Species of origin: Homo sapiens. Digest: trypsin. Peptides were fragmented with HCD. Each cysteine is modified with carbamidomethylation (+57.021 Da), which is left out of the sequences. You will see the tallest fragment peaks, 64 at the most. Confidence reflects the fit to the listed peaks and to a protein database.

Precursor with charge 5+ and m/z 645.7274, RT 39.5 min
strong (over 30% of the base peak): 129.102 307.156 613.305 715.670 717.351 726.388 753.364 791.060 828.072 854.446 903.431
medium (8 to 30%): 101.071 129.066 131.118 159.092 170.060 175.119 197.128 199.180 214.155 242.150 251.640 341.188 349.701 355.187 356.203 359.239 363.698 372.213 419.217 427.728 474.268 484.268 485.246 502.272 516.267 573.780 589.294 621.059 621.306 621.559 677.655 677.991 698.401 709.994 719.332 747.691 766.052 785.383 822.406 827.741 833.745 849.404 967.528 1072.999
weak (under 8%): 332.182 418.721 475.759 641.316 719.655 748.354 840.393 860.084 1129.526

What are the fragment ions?
101.071	Q immonium
159.092	W immonium
175.119	y1
214.155	int(QL-CO)
242.150	int(QL)
307.156	b5^2
355.187	b6-NH3^2
356.203	b3
359.239	y3
363.698	b6^2
418.721	b7-H2O^2
419.217	b7-NH3^2
427.728	b7^2
474.268	y4
475.759	b8-NH3^2
484.268	b8^2
485.246	b4
516.267	y8^2
573.780	y9^2
589.294	y5
613.305	b5
677.655	y16^3
677.991	y16^3 iso1
715.670	y17^3
717.351	y6
726.388	b6
753.364	y18^3
791.060	y19^3
833.745	y20^3
854.446	b7
903.431	y7
967.528	b8
1072.999	y17^2

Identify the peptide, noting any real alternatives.
#1 ARQEQLQLINNQLREEDDKWQDDLAR (prob. 99%)